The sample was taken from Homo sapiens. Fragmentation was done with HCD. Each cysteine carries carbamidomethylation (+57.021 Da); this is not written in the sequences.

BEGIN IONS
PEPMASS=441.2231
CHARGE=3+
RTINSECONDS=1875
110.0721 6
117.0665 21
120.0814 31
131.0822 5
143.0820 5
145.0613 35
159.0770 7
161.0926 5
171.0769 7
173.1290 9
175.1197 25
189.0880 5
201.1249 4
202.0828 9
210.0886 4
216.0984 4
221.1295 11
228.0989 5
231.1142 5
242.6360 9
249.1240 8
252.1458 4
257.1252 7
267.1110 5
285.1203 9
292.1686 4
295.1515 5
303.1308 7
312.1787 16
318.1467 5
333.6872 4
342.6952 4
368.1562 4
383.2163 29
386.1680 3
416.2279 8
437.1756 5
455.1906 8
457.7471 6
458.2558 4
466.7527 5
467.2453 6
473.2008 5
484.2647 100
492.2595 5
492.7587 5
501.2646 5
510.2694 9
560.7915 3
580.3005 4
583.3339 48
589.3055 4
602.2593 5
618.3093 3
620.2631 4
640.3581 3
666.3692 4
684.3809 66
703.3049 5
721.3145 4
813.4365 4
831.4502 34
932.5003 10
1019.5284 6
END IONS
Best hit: SGGTSTFTVTAHR 0.99
Chemical formula: C55H88N18O20
Monoisotopic mass: 1320.6422 Da
Precursor mass error: +4.0 ppm
Share of listed intensity explained: 87%
Cleavages seen: 11 of 12
Neutral mass: 1320.647 Da
Order not shown by the fragments: S1-G2
Peak assignments: y4 (484.2647), y6 (684.3809), y5 (583.3339), b2 (145.0613), y7 (831.4502), Imm-F (120.0814), y3 (383.2163), y1 (175.1197), a2 (117.0665), y2 (312.1787), TF-28 internal (221.1295), y8 (932.5003), b4-18 (285.1203), y4(2+) (242.6360), y9(2+) (510.2694), TV-28 internal (173.1290), b3 (202.0828), y7(2+) (416.2279), TF internal (249.1240), GT internal (159.0770), b4 (303.1308), TS-18 internal (171.0769), Imm-H (110.0721), y9 (1019.5284), y8-18(2+) (457.7471), b6-18 (473.2008), TS internal (189.0880), y2-17 (295.1515), y8(2+) (466.7527), TS-28 internal (161.0926), GT-28 internal (131.0822), y9-18(2+) (501.2646), TF-18 internal (231.1142), b8-18 (721.3145), y11(2+) (589.3055), y7-18 (813.4365), y6-18(2+) (333.6872), y5(2+) (292.1686), y11-18(2+) (580.3005), GGT internal (216.0984), TV internal (201.1249), y6-18 (666.3692), y6(2+) (342.6952), y10(2+) (560.7915)